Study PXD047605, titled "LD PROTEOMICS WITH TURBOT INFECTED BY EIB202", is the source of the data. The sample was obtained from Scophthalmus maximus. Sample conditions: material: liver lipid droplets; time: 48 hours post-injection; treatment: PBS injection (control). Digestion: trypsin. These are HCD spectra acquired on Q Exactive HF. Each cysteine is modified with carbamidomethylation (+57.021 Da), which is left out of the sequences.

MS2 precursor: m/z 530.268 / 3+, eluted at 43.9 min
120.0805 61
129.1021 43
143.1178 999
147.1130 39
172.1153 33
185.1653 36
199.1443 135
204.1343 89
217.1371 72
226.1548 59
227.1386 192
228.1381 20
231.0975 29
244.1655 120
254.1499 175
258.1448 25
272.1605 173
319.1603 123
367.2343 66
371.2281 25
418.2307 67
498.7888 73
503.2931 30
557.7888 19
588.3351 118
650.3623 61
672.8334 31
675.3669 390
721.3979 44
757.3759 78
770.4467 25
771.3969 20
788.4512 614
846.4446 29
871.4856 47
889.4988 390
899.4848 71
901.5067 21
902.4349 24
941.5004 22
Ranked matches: {"MLTEVIMHDCIVK": "highly likely"}
PTMs: only the fixed ones | Calculated monoisotopic mass: 1587.7823 Da | Backbone bonds with an ion: 5 of 12 | Residues whose order the peaks leave open: M1-L2, T3-E4, V5-I6, H8-V12
Explained peaks:
* 147.11 = y1 +K
* 771.40 = y6
* 902.43 = y7 +M
* 557.79 = y9²⁺ +VI
* 672.83 = y11²⁺ +TE
* 129.10 = y1-H2O
* 217.14 = a2
Probable co-eluting peptide: KLEAAEDIAFQLSR [z=3] - b3 371.23, y4 503.29, y5 650.36, y6 721.40, b7 757.38, b9 941.50